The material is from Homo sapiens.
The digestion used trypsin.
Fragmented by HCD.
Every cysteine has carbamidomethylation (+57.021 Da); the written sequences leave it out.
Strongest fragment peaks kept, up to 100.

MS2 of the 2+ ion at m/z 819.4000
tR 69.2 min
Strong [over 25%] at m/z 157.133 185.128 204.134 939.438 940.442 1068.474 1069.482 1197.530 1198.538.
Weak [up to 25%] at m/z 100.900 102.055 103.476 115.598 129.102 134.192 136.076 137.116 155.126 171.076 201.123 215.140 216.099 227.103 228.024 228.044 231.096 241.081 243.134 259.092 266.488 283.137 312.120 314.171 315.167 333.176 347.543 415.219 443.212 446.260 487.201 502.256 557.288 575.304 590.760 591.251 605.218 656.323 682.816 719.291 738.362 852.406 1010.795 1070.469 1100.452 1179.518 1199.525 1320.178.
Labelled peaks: y(2) +GK at 204.134; y(3) +E at 333.176; y(4) +L at 446.260; y(5) +E at 575.304; y(6) +Y at 738.362; y(7) +N at 852.406; y(8) +S at 939.438; y(9) +E at 1068.474; y(10) +E at 1197.530; y(1)-H2O at 129.102; y(3)-H2O at 315.167; y(5)-H2O at 557.288; y(10)-H2O at 1179.518; y(10)-NH3++ at 590.760; y(12)-NH3++ at 682.816; int(ALE) at 314.171; int(ALEE) at 443.212; imm. E at 102.055; imm. Y at 136.076; y(8) 13C at 940.442; y(9) 13C at 1069.482; y(10) 13C at 1198.538
Proposed peptides:
1) VRALEESNYELEGK at M+1 80%
2) VR(cit)ALEESNYELEGK 10%
From protein: Keratin, type I cytoskeletal 10 (KRT10, P13645) | Position in protein: 164-177 | Protein's organism: Homo sapiens | Observed mass: 1636.785 Da (M+1 peak)